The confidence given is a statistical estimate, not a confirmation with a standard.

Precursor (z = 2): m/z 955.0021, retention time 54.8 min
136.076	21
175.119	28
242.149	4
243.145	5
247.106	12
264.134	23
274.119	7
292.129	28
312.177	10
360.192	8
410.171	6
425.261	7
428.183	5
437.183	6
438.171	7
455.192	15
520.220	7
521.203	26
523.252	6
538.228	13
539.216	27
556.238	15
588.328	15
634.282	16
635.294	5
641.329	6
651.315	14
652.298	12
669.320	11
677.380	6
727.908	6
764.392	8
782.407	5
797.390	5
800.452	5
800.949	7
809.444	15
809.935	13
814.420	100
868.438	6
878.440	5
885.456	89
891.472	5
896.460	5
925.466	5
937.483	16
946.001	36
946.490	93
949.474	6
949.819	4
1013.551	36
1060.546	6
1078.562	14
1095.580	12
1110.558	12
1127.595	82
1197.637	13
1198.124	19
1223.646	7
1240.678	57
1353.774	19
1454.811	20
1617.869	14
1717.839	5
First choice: QYYTLLNKAPEYLHR (prob. 99%)
Modified residues: none
Molecular formula: C89H133N23O24
Theoretical neutral mass: 1907.9894 Da
Precursor error: +0.1 ppm
Intensity explained: 80%
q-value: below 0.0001
Species: Mus musculus
Measured neutral mass: 1907.990 Da
Peak annotations: imm(Y) = 136.076, y1 = 175.119, internal-NK = 243.145, a2 = 264.134, b2-H2O = 274.119, b2 = 292.129, y2 = 312.177, internal-YYT-H2O = 410.171, y3 = 425.261, internal-YYT = 428.183, b3-H2O = 437.183, b3 = 455.192, b4-H2O = 538.228, b4-NH3 = 539.216, b4 = 556.238, y4 = 588.328, a5 = 641.329, b5-H2O = 651.315, b5-NH3 = 652.298, b5 = 669.320, y11^2+ = 677.380, y12^2+ = 727.908, b6-H2O = 764.392, b6 = 782.407, y6-NH3 = 797.390, y13^2+ = 809.444, y6 = 814.420, y7-NH3 = 868.438, b7-H2O = 878.440, y7 = 885.456, parent-H2O^2+ = 946.001, parent-NH3^2+ = 946.490, y8 = 1013.551, b9-NH3 = 1078.562, b9 = 1095.580, y9-NH3 = 1110.558, y9 = 1127.595, y10-NH3 = 1223.646, y10 = 1240.678, y12 = 1454.811, y13 = 1617.869

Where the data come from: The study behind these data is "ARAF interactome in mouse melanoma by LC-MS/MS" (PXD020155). Species sampled: Mus musculus. Conditions of this sample: strain: NRAS-mutated mouse melanoma cells; material: cultured melanoma cells; medium: HAM F-12 with 10% fetal bovine serum; extract: anti-ARAF immunoprecipitation, on-bead tryptic digest. Proteolysis: trypsin. Data were collected with HCD fragmentation on Q Exactive HF-X.